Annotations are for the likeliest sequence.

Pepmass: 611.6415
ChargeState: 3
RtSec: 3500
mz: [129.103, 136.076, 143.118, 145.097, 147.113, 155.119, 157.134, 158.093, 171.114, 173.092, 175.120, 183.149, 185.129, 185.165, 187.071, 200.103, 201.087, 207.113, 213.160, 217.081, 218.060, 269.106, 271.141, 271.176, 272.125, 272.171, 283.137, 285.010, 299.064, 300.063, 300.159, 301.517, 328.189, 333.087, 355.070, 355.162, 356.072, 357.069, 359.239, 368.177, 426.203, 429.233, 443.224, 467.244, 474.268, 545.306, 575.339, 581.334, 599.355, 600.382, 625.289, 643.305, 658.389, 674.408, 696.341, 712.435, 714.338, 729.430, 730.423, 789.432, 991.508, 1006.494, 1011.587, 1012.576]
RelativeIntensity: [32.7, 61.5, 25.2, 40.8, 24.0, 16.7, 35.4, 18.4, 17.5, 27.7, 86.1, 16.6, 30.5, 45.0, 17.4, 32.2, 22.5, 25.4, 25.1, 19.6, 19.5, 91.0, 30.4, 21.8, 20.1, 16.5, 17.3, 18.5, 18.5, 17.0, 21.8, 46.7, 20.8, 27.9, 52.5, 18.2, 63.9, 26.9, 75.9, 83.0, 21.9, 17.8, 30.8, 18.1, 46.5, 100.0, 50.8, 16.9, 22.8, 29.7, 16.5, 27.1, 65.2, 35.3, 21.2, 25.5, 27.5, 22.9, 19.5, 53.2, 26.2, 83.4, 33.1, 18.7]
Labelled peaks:
1006.494,y9
789.432,y7
575.339,y5
145.097,a2
674.408,y6
129.103,y1-H2O
443.224,b5
271.141,int AAQ
333.087,int GC[Carbamidomethyl]D
173.092,b2
714.338,b8
643.305,b7
147.113,y1
426.203,b5-NH3
272.125,int AAE
355.162,b4-NH3
429.233,int VSEI
625.289,b7-H2O
Proposed peptides:
#1 TAAQAAEAIGC[Carbamidomethyl]DVSEIVK: 99%
Calculated monoisotopic mass: 1831.8986 Da; Intensity explained: 27%; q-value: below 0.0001; Measured neutral mass: 1831.903 Da; Order taken from the database: T1-A2, A3-A5, A6-E7, G10-C11, S14-V17
Likely co-fragmented peptide: MHVVLAGGGTAGHIEPALALADALR/4 at m/z 610.83, with y1 175.120, b2 269.106, y3 359.239, b3 368.177, b4 467.244, y4 474.268, y5 545.306, y6 658.389, y7 729.430

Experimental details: Sample from Streptomyces peucetius subsp. caesius. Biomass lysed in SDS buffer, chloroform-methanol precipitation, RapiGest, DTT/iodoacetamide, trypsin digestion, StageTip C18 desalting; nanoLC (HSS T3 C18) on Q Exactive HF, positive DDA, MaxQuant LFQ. Cleavage enzyme: trypsin. Fragmentation by HCD; spectra measured on Q Exactive HF.